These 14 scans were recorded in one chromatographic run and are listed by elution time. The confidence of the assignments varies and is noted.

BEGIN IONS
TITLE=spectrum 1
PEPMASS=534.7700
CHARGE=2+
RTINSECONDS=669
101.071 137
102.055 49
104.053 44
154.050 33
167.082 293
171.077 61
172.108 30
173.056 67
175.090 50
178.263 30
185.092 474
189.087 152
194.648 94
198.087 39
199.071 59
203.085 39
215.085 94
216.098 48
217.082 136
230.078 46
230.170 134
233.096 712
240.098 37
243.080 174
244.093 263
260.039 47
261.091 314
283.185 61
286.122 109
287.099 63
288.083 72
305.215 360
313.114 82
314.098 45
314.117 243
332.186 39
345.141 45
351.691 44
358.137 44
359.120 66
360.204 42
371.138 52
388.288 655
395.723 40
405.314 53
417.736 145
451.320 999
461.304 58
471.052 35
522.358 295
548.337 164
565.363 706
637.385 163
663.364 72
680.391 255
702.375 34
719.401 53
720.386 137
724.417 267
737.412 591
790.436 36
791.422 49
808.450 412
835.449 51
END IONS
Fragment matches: y1 at 451.320, y3 at 565.363, y5 at 737.412, y6 at 808.450, b2 at 261.091, y3-NH3 at 548.337, y5-H2O at 719.401, y5-NH3 at 720.386, y5-H2O²⁺ at 360.204, y6-H2O at 790.436, y6-NH3 at 791.422, y6-H2O²⁺ at 395.723, b2-H2O at 243.080, b3-H2O at 314.117, a2 at 233.096, internal-DG at 173.056, internal-DGG at 230.078, internal-ADG at 244.093, internal-DGGG at 287.099, imm M at 104.053, intact tag at 305.215
Top candidate: (+42.01)-MSADGGGK(+304.21), 50% / (+42.01)-MSDAGGGK(+304.21), 25%
These differ by one swap of neighbours.

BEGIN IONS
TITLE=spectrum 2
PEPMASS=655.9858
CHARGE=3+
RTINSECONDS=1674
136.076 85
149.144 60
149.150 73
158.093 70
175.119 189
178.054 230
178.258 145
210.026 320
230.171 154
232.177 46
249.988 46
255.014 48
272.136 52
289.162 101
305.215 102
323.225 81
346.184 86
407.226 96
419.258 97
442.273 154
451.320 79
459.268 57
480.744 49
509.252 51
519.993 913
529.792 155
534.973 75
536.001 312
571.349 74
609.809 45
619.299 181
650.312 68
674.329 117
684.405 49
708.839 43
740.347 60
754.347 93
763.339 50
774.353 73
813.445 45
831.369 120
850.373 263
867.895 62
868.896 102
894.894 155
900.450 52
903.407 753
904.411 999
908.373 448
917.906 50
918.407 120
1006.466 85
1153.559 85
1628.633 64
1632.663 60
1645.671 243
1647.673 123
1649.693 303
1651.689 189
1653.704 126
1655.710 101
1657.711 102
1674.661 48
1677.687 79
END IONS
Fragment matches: y1 at 175.119, y6 at 763.339, y7 at 850.373, y9 at 1006.466, b1 at 442.273, b3 at 684.405, b4 at 813.445, b4²⁺ at 407.226, b5²⁺ at 480.744, b6²⁺ at 509.252, y1-NH3 at 158.093, prec-NH3³⁺ at 650.312, intact tag at 305.215
Top candidate: (+304.21)-HLEEM(+15.99)GVSEEMQAR, 90%
Elemental formula: C74[13C]7H133N21[15N]2O29S2; Theoretical neutral mass: 1964.9257 Da; Precursor error: +5.0 ppm; Taxon: Mus musculus

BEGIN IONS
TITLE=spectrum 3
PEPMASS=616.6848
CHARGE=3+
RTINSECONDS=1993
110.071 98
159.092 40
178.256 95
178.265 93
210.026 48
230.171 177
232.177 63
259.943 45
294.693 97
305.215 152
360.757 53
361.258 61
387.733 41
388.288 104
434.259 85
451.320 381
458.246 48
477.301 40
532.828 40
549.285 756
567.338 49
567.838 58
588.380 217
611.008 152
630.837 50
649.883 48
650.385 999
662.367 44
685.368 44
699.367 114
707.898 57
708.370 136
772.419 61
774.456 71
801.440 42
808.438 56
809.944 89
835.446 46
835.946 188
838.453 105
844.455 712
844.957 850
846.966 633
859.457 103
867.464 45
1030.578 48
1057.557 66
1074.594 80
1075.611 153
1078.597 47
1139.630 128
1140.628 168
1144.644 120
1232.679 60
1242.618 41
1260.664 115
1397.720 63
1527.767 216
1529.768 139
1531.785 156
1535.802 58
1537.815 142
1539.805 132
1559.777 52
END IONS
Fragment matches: y1 at 451.320, y2 at 588.380, y2²⁺ at 294.693, y3 at 774.456, y3²⁺ at 387.733, y6 at 1030.578, y8²⁺ at 650.385, y9²⁺ at 707.898, b1 at 434.259, b2 at 549.285, b3 at 662.367, b7 at 1074.594, b8 at 1260.664, b8²⁺ at 630.837, b9 at 1397.720, b9²⁺ at 699.367, b4-NH3 at 801.440, b5-NH3²⁺ at 458.246, b7-NH3 at 1057.557, a8 at 1232.679, prec-NH3³⁺ at 611.008, imm H at 110.071, imm W at 159.092, intact tag at 305.215
Top candidate: (+304.21)-EDIRNAAWHK(+304.21), 99%
Elemental formula: C70[13C]14H132N20[15N]4O22; Theoretical neutral mass: 1847.0299 Da; Precursor error: +1.4 ppm; Taxon: Mus musculus

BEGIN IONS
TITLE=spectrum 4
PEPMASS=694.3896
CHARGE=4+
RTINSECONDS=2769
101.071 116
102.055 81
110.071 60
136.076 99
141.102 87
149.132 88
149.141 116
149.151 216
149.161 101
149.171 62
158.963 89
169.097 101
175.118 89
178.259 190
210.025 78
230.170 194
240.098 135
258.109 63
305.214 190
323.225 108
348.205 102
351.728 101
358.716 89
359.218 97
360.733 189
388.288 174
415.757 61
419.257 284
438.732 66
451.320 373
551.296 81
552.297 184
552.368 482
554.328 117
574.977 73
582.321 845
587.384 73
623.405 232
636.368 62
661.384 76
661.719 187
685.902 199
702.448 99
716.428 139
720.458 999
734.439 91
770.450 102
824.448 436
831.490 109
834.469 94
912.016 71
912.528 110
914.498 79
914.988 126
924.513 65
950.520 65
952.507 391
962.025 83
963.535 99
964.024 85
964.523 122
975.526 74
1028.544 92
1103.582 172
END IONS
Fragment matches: y1 at 451.320, y2 at 552.368, y3 at 623.405, y4 at 720.458, y4²⁺ at 360.733, y11²⁺ at 912.016, b1 at 419.257, b2 at 582.321, b4 at 824.448, b5 at 952.507, b9²⁺ at 834.469, b11²⁺ at 964.024, y4-H2O at 702.448, y4-H2O²⁺ at 351.728, y5-NH3 at 831.490, y5-H2O²⁺ at 415.757, b14-NH3²⁺ at 1103.582, a2 at 554.328, a5 at 924.513, internal-PA-CO at 141.102, internal-PA at 169.097, internal-EQ-H2O at 240.098, internal-EQ at 258.109, internal-PGK(+304.21) at 587.384, internal-PGK(+304.21)E at 716.428, internal-PGK(+304.21)EC(+57.02)V at 975.526, imm Q at 101.071, imm E at 102.055, imm Y at 136.076, intact tag at 305.214, b11²⁺+i at 964.523
Top candidate: (+304.21)-NYLEQPGK(+304.21)EC(+57.02)VQPATK(+304.21), 99%
Elemental formula: C104[13C]21H203N25[15N]6O36S; Theoretical neutral mass: 2773.5254 Da; Precursor error: +1.4 ppm; Taxon: Mus musculus

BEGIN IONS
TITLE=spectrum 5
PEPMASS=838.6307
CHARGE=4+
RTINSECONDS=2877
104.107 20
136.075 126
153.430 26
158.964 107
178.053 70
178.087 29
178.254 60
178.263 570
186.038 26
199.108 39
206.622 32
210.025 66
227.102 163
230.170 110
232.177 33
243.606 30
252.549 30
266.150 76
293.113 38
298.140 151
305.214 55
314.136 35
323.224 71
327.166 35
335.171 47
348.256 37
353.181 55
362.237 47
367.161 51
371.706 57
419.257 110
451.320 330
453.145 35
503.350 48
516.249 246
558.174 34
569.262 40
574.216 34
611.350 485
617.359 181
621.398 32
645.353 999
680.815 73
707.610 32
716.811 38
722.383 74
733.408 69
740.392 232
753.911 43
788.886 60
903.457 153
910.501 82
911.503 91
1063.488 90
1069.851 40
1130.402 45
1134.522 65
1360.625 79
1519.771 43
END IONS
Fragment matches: y1 at 451.320, y2 at 611.350, y3 at 740.392, y4 at 903.457, y5 at 1063.488, y6 at 1134.522, y8²⁺ at 680.815, b1 at 362.237, b2 at 419.257, b4 at 645.353, b7 at 910.501, y3-H2O at 722.383, a4 at 617.359, internal-PE-CO at 199.108, internal-PE at 227.102, internal-PPA at 266.150, internal-YE at 293.113, internal-PEA at 298.140, internal-SPE at 314.136, internal-PPAS at 353.181, internal-C(+57.02)YE at 453.145, imm Y at 136.075, intact tag at 305.214, b7+i at 911.503
Top candidate: (+304.21)-GGPEPPASSEM(+15.99)DDNSLSPEAC(+57.02)YEC(+57.02)K(+304.21), 99%
Elemental formula: C126[13C]14H217N31[15N]4O53S3; Theoretical neutral mass: 3350.4874 Da; Precursor error: +1.9 ppm; Taxon: Mus musculus

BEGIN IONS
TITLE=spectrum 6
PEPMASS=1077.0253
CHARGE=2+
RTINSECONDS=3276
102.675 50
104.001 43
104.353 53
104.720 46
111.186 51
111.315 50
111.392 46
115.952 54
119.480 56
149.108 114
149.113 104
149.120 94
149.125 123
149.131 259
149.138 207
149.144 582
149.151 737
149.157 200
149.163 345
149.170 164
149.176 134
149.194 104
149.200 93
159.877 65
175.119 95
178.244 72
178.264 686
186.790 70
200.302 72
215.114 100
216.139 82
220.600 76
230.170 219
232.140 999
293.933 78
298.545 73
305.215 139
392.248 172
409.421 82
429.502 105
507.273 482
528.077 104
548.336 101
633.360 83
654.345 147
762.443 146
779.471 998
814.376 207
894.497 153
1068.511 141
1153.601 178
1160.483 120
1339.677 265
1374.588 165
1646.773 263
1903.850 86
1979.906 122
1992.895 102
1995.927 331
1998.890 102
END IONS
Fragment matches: y1 at 175.119, y2 at 232.140, y4 at 779.471, y5 at 894.497, y7 at 1153.601, y8 at 1339.677, y10 at 1646.773, b1 at 392.248, b2 at 507.273, b3 at 654.345, b4 at 814.376, b6 at 1160.483, b8 at 1374.588, y2-NH3 at 215.114, y4-NH3 at 762.443, prec-NH3²⁺ at 1068.511, internal-DK(+304.21) at 548.336, intact tag at 305.215
Top candidate: (+304.21)-SDFC(+57.02)WC(+57.02)VDK(+304.21)DGR, 99%
Elemental formula: C80[13C]14H143N21[15N]4O28S2; Theoretical neutral mass: 2152.0327 Da; Precursor error: +1.6 ppm

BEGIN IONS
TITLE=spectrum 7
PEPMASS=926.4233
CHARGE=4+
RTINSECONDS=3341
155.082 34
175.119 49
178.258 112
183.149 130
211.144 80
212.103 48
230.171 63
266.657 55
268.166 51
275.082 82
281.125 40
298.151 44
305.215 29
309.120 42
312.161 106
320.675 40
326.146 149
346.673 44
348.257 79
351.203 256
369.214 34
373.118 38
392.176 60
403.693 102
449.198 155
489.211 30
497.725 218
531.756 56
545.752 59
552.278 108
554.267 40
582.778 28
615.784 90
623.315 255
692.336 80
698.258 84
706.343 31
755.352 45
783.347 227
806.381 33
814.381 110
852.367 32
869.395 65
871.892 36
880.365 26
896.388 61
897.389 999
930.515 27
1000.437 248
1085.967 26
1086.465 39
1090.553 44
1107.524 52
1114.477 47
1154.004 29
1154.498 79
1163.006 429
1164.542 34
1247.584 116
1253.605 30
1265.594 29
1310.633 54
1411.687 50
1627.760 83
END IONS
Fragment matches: y1 at 175.119, y4 at 930.515, y5 at 1090.553, y6 at 1253.605, y7 at 1310.633, y8 at 1411.687, y8²⁺ at 706.343, y10 at 1627.760, y10²⁺ at 814.381, y11²⁺ at 871.892, y13²⁺ at 1000.437, y15²⁺ at 1085.967, y16²⁺ at 1114.477, y17²⁺ at 1163.006, b2 at 552.278, b3 at 623.315, b4 at 783.347, b5 at 897.389, b7 at 1107.524, b8 at 1164.542, b9 at 1265.594, y17-H2O²⁺ at 1154.004, y17-NH3²⁺ at 1154.498, b5-NH3 at 880.365, b9-H2O at 1247.584, a4 at 755.352, a5 at 869.395, internal-PG at 155.082, internal-PL-CO at 183.149, internal-PL at 211.144, internal-NP at 212.103, internal-PLG at 268.166, internal-C(+57.02)N at 275.082, internal-PGGN at 326.146, internal-PLGT at 369.214, internal-PC(+57.02)D at 373.118, intact tag at 305.215, y15²⁺+i at 1086.465
Top candidate: (+304.21)-SC(+57.02)AC(+57.02)NPLGTIPGGNPC(+57.02)DSETGYC(+57.02)YC(+57.02)K(+304.21)R, 99%
Elemental formula: C140[13C]14H242N40[15N]4O51S5; Theoretical neutral mass: 3701.6650 Da; Precursor error: -0.3 ppm; Taxon: Mus musculus

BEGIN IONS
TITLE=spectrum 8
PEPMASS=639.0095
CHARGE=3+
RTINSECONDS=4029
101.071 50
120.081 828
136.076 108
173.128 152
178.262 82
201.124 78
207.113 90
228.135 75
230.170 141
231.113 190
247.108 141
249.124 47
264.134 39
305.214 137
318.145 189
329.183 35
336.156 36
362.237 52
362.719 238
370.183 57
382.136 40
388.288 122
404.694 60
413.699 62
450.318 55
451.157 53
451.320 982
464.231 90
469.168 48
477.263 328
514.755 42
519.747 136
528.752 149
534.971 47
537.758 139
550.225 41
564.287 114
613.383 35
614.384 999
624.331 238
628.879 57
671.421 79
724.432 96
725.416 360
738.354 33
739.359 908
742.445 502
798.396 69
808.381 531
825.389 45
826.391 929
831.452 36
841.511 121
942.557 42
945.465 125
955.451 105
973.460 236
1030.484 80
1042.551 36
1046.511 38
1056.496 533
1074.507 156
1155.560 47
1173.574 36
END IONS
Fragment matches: y1 at 451.320, y2 at 614.384, y3 at 742.445, y4 at 841.511, y5 at 942.557, b1 at 362.237, b2 at 477.263, b3 at 624.331, b4 at 739.359, b5 at 826.391, b6 at 973.460, b7 at 1074.507, b8 at 1173.574, y3-H2O at 724.432, y3-NH3 at 725.416, b5-H2O at 808.381, b6-H2O at 955.451, b7-H2O at 1056.496, b8-H2O at 1155.560, a5 at 798.396, a6 at 945.465, a7 at 1046.511, internal-TV-CO at 173.128, internal-TV at 201.124, internal-VQ at 228.135, internal-FT-H2O at 231.113, internal-FT at 249.124, internal-SFT-H2O at 318.145, internal-TVQ at 329.183, internal-SFT at 336.156, imm Q at 101.071, imm F at 120.081, imm Y at 136.076, intact tag at 305.214
Top candidate: (+304.21)-GDFDSFTVQYK(+304.21), 99%
Elemental formula: C76[13C]14H133N15[15N]4O26; Theoretical neutral mass: 1914.0020 Da; Precursor error: +2.4 ppm

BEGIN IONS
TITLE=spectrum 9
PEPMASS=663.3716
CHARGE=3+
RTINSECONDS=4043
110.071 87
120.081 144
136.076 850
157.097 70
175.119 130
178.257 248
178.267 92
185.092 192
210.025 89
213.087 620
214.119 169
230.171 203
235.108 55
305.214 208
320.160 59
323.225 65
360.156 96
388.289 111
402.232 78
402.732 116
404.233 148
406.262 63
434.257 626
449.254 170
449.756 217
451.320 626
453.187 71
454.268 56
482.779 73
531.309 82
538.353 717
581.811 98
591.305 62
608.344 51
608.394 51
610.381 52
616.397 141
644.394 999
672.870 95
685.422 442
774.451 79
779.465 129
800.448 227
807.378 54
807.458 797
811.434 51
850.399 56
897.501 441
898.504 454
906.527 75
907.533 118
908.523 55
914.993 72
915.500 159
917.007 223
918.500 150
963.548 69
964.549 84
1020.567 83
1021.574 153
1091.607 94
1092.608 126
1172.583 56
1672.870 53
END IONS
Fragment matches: y1 at 451.320, y2 at 538.353, y3 at 685.422, y4 at 800.448, y5 at 897.501, y5²⁺ at 449.254, b1 at 434.257, b2 at 531.309, b3 at 644.394, b4 at 807.458, b5 at 906.527, b6 at 963.548, b7 at 1020.567, b8 at 1091.607, a1 at 406.262, a3 at 616.397, a4 at 779.465, internal-VG at 157.097, internal-PD-CO at 185.092, internal-PD at 213.087, internal-VGG at 214.119, internal-FS at 235.108, internal-YVG at 320.160, internal-PDF at 360.156, imm F at 120.081, imm Y at 136.076, intact tag at 305.214, y5+i at 898.504, b6+i at 964.549, b8+i at 1092.608
Top candidate: (+304.21)-EPLYVGGAPDFSK(+304.21), 99%
Elemental formula: C80[13C]14H144N16[15N]4O26; Theoretical neutral mass: 1987.0912 Da; Precursor error: +0.9 ppm; Taxon: Mus musculus

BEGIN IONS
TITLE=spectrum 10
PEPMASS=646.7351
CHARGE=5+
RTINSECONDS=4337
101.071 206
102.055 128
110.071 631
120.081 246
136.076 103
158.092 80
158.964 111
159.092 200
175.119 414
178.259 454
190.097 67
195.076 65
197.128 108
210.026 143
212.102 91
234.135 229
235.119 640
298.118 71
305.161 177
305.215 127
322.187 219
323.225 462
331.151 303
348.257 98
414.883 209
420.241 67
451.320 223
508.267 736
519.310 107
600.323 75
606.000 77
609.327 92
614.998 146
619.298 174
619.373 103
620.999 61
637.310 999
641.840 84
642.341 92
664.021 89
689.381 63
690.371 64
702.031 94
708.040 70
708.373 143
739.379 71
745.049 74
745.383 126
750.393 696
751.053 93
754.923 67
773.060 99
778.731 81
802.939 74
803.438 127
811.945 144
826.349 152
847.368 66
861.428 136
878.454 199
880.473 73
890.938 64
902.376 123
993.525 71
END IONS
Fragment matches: y1 at 175.119, y2 at 322.187, y3 at 508.267, y4 at 637.310, y5 at 750.393, y6 at 878.454, b9²⁺ at 641.840, b11²⁺ at 754.923, b12²⁺ at 811.945, b13²⁺ at 880.473, b14³⁺ at 620.999, b16³⁺ at 708.040, b17³⁺ at 751.053, y1-NH3 at 158.092, y2-NH3 at 305.161, y4-H2O at 619.298, y6-NH3 at 861.428, b10-H2O²⁺ at 689.381, b12-H2O²⁺ at 802.939, b12-NH3²⁺ at 803.438, internal-PN at 212.102, imm Q at 101.071, imm E at 102.055, imm H at 110.071, imm F at 120.081, imm W at 159.092, intact tag at 305.215, b9²⁺+i at 642.341, b16³⁺+i at 708.373
Top candidate: (+304.21)-HPNGTQETILLNHTFNETQIEWFR, 99%
Elemental formula: C139[13C]7H218N38[15N]2O43; Theoretical neutral mass: 3228.6277 Da; Precursor error: +3.5 ppm; Taxon: Mus musculus

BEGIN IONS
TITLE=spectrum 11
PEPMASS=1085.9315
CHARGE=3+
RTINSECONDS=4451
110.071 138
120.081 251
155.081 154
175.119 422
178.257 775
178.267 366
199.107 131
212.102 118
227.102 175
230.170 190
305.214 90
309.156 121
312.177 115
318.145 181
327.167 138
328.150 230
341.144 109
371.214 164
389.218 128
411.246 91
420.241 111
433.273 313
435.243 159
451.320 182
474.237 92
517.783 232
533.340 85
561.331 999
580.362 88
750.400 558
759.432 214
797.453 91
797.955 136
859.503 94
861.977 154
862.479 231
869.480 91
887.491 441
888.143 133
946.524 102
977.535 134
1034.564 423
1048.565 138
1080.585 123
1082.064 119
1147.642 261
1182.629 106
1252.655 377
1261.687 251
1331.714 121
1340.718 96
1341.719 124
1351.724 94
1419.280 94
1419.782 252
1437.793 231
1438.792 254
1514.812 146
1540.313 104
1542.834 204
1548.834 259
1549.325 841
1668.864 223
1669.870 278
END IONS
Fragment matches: y1 at 175.119, y14 at 1437.793, y15²⁺ at 797.453, y16²⁺ at 861.977, b1 at 420.241, y10-NH3 at 1034.564, y14-H2O at 1419.782, imm H at 110.071, imm F at 120.081, intact tag at 305.214, y15²⁺+i at 797.955, y16²⁺+i at 862.479, y14+i at 1438.792
Top candidate: (+304.21)-DK(+304.21)LEYFEERPFAAASIGQVHLAR, 90%
Elemental formula: C136[13C]14H233N35[15N]4O41; Theoretical neutral mass: 3254.7697 Da; Precursor error: +0.9 ppm; Taxon: Mus musculus
Further peaks fit a co-eluting peptide: (+304.21)-QQPTQFINPETPGYVGFANLPNQVHR, charge 3, m/z 1086.23; its peaks: y2 at 312.177, y3 at 411.246, b2 at 561.331, y6 at 750.400, b4 at 759.432, b5 at 887.491, y9 at 1048.565, b7 at 1147.642, y11 at 1252.655, b8 at 1261.687, y12 at 1351.724, y15 at 1668.864

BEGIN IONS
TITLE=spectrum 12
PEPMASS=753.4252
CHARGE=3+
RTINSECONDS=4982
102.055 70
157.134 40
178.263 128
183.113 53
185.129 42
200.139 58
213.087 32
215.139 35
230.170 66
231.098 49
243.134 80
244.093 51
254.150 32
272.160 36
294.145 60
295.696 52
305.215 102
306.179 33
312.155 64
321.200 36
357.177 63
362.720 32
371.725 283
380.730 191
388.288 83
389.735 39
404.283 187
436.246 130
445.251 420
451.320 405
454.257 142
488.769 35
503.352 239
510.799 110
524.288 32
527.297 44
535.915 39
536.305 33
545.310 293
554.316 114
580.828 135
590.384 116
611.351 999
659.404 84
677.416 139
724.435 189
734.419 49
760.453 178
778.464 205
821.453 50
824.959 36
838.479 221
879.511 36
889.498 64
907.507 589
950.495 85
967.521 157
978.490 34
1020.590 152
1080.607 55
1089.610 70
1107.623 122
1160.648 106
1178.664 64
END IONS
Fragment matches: y1 at 451.320, y2 at 611.351, y2²⁺ at 306.179, y3 at 724.435, y3²⁺ at 362.720, y4 at 838.479, y5 at 967.521, y6 at 1080.607, b1 at 404.283, b2 at 503.352, b3 at 590.384, b4 at 677.416, b5 at 778.464, b6 at 907.507, b7 at 1020.590, b8 at 1107.623, b9 at 1178.664, y4-NH3 at 821.453, y5-NH3 at 950.495, b4-H2O at 659.404, b5-H2O at 760.453, b6-H2O at 889.498, b8-H2O at 1089.610, b9-H2O at 1160.648, a6 at 879.511, internal-AL-CO at 157.134, internal-AL at 185.129, internal-TE-H2O at 213.087, internal-EL-CO at 215.139, internal-TE at 231.098, internal-EL at 243.134, internal-EN at 244.093, internal-LSA-H2O at 254.150, internal-LSA at 272.160, internal-LEN at 357.177, imm E at 102.055, intact tag at 305.215
Top candidate: (+304.21)-VVSSTELSALENIC(+57.02)K(+304.21), 99%
Elemental formula: C85[13C]14H170N20[15N]4O32S; Theoretical neutral mass: 2257.2485 Da; Precursor error: +2.3 ppm; Taxon: Mus musculus

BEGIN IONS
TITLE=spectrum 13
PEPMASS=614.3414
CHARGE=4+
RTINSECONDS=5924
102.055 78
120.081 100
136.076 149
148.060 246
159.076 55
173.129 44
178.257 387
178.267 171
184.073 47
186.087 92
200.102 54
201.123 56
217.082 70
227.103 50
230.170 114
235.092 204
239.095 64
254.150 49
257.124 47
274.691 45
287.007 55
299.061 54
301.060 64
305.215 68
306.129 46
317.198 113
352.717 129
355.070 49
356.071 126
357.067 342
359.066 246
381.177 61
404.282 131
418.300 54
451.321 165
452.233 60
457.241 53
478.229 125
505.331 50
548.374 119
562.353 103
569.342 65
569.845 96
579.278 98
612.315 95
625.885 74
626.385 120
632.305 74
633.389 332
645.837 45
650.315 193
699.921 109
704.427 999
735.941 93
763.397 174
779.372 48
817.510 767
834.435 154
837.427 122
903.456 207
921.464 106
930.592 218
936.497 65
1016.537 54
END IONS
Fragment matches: y1 at 148.060, y2 at 235.092, y3 at 306.129, b1 at 404.282, b2 at 505.331, b3 at 562.353, b4 at 633.389, b5 at 704.427, b6 at 817.510, b7 at 930.592, y2-H2O at 217.082, internal-GAA at 200.102, internal-GQA at 257.124, internal-PPGE at 381.177, internal-PPPGE at 478.229, internal-PPPGET at 579.278, imm E at 102.055, intact tag at 305.215
Top candidate: (+304.21)-VTGAALIPPPGETALASLGQASE, 90%
Elemental formula: C102[13C]7H181N25[15N]2O36; Theoretical neutral mass: 2453.3338 Da; Precursor error: +1.1 ppm; Taxon: Mus musculus

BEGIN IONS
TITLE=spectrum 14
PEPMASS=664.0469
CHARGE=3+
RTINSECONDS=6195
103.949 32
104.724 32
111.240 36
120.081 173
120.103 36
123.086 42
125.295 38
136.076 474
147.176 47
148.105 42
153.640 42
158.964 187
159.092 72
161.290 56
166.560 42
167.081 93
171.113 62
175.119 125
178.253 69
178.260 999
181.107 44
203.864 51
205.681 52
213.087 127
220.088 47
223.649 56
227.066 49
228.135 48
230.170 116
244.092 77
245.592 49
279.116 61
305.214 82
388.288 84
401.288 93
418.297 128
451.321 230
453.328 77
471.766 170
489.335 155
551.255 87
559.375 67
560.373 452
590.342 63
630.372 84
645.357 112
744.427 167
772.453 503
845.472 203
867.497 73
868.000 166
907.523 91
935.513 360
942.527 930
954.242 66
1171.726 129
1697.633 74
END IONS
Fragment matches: y1 at 175.119, y3 at 401.288, y5 at 645.357, y6 at 744.427, y7 at 845.472, y8 at 942.527, y8²⁺ at 471.766, b1 at 418.297, b2 at 489.335, b3 at 560.373, b5 at 772.453, b6 at 935.513, a6 at 907.523, internal-PD at 213.087, imm Y at 136.076, intact tag at 305.214
Top candidate: (+304.21)-IAAPDYIPTVEDILR, 99%
Elemental formula: C85[13C]7H149N19[15N]2O27; Theoretical neutral mass: 1989.1107 Da; Precursor error: +4.1 ppm; Taxon: Mus musculus

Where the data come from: The material is from Mus musculus. Sample details: material: heart. Digestion: trypsin. Data were collected with HCD fragmentation on Orbitrap Fusion Lumos.